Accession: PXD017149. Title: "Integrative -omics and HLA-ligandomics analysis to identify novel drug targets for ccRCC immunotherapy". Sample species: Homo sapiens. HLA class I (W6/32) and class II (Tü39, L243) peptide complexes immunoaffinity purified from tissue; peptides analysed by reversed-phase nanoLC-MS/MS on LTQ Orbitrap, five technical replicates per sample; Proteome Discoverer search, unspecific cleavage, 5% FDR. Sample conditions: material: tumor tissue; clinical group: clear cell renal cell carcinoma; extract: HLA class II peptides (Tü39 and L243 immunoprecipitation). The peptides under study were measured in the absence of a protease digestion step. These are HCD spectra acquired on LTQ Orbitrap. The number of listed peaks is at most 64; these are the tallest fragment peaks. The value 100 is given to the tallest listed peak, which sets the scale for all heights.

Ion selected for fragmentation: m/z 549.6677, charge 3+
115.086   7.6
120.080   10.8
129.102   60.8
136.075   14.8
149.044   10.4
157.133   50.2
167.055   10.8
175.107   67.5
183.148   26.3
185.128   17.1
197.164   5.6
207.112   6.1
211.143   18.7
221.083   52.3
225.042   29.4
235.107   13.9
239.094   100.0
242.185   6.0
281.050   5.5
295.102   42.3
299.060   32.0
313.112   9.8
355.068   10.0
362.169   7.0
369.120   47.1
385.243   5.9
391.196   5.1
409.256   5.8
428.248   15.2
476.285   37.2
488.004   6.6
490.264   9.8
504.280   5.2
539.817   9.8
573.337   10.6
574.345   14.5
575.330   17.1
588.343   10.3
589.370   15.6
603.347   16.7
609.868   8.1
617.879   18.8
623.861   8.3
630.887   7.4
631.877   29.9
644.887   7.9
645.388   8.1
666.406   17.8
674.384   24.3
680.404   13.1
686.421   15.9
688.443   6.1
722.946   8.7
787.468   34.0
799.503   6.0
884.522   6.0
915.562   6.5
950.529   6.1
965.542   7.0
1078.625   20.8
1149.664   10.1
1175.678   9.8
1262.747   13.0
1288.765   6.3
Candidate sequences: {"AIKDFVLKYALPLVG": "almost certain"}
Elemental formula: C81H131N17O19; Precursor error: +0.3 ppm; Matched intensity: 35%; Cleavages seen: 10 of 14; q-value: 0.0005; Protein match: Protein disulfide-isomerase A4 (PDIA4, P13667); Location: 384-398; Species: Homo sapiens; Residues the ladder does not order: A1-I2, K3-D4, F5-V6, V14-G15
Marked peaks: 175.11 [y2] | 157.13 [a2] | 476.29 [internal-LKYA] | 787.47 [b7] | 631.88 [b11²⁺] | 674.38 [b6] | 1078.63 [b9] | 185.13 [b2] | 428.25 [b4] | 136.08 [imm. Y] | 680.40 [b12²⁺] | 1262.75 [b11] | 120.08 [imm. F] | 1149.66 [b10] | 539.82 [b9²⁺] | 490.26 [internal-KDFV] | 362.17 [internal-DFV] | 915.56 [b8] | 385.24 [y4] | 504.28 [internal-IKDF] | 391.20 [internal-KDF]